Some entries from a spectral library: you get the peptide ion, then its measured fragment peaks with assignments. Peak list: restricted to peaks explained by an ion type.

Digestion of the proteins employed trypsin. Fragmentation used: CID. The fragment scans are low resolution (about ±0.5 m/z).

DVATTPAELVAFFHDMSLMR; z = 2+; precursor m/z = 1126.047
470.22[31] [b5-H2O+]
882.62[100] [y15++]
889.38[35] [y7+]
933.16[34] [y16++]
1019.43[40] [y8-NH3+ or y18++]
1036.37[44] [y8+]
1183.51[45] [y9+]
1184.62[34] [y9+ isotope]
1254.47[70] [y10+]
1255.51[42] [y10+ isotope]
1353.65[29] [y11+]
1466.71[18] [y12+]
1763.82[67] [y15+]
1764.77[32] [y15+ isotope]
Reliability: very strong, 99%

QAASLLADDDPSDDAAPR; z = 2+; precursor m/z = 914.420
272.08[13] [y2+]
454.26[15] [b5-NH3+]
567.36[18] [b6-NH3+]
638.30[14] [b7-NH3+]
644.21[15] [y6+]
770.28[13] [b8+]
828.35[80] [y8+]
829.37[14] [y8+ isotope]
850.35[11] [y17++]
905.26[87] [p-H2O++]
943.43[30] [y9+]
1000.44[35] [b10+]
1058.40[19] [y10+]
1173.42[50] [y11+]
1174.42[14] [y11+ isotope]
1244.49[100] [y12+]
1245.48[28] [y12+ isotope]
1357.57[36] [y13+]
1358.52[12] [y13+ isotope]
1556.63[39] [b16+]
1557.69[10] [y15+]
Reliability: very strong, 99%

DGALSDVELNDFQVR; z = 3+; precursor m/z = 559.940
244.10[29] [b3+]
357.12[35] [b4+]
402.20[29] [y3+]
450.86[27] [b9++]
554.00[55] [p-H2O+++]
617.79[41] [y10++]
658.29[44] [b7+]
661.48[86] [y11++]
664.27[25] [y5+]
718.12[100] [y12++]
753.29[57] [y13++]
778.27[44] [y6+]
787.29[58] [b8+]
788.37[32] [b8+ isotope]
Reliability: very strong, 99%